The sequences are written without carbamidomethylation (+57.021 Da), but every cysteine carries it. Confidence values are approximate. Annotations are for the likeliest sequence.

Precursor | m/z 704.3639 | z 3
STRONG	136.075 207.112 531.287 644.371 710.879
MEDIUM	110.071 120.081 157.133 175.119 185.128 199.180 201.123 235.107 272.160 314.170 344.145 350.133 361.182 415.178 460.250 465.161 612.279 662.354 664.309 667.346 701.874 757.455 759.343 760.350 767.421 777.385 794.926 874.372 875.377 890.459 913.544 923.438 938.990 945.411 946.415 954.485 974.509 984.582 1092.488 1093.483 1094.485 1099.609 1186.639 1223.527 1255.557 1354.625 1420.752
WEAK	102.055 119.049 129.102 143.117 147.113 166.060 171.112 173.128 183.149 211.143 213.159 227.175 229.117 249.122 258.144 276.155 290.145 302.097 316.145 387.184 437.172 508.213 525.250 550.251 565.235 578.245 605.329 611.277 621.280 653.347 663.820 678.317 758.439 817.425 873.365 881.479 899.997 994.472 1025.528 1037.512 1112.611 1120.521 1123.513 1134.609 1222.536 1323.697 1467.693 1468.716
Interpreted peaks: y1 = 175.119, y2 = 290.145, y3 = 361.182, y4 = 460.250, y5 = 531.287, y6 = 644.371, y7 = 757.455, y9 = 913.544, y10 = 984.582, y11 = 1099.609, y12 = 1186.639, y13 = 1323.697, y13++ = 662.354, y14 = 1420.752, y14++ = 710.879, y15++ = 767.421, y17++ = 881.479, y18++ = 938.990, y19++ = 974.509, b2 = 235.107, b3 = 350.133, b4 = 465.161, b5 = 578.245, b12 = 1255.557, b13 = 1354.625, y13-H2O++ = 653.347, y14-H2O++ = 701.874, a2 = 207.112, a5 = 550.251, AV-CO internal = 143.117, LA-CO internal = 157.133, AV internal = 171.112, LP-CO internal = 183.149, LA internal = 185.128, IL-CO internal = 199.180, DI-CO internal = 201.123, LP internal = 211.143, VL internal = 213.159, IL internal = 227.175, DI internal = 229.117, ADD internal = 302.097, DDI internal = 344.145, ADDI internal = 415.178, PHSDA internal = 508.213, PHSDAG internal = 565.235, Imm-H = 110.071, Imm-Y = 136.075
Candidate: YADDILPHSDAGVLLAVADR, near certain
Mods: none
Theoretical neutral mass: 2110.0695 Da
Protein: glycine--tRNA ligase (AXG93_4804s1110, A0A176VQ75)
Protein's organism: Marchantia polymorpha
Observed mass: 2110.070 Da

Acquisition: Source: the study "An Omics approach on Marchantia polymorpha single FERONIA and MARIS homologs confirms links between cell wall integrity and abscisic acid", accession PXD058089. Biological source: Marchantia polymorpha. Conditions of this sample: run type: fraction series; material: thallus with rhizoids; pooled conditions: Tak-1, Tak-2, Mpfer-1, Mpmri-1; extract: strong cation exchange fractionation; fraction: SCX fraction 8. The protease used was trypsin. Precursors were fragmented using HCD; instrument: Q Exactive Plus.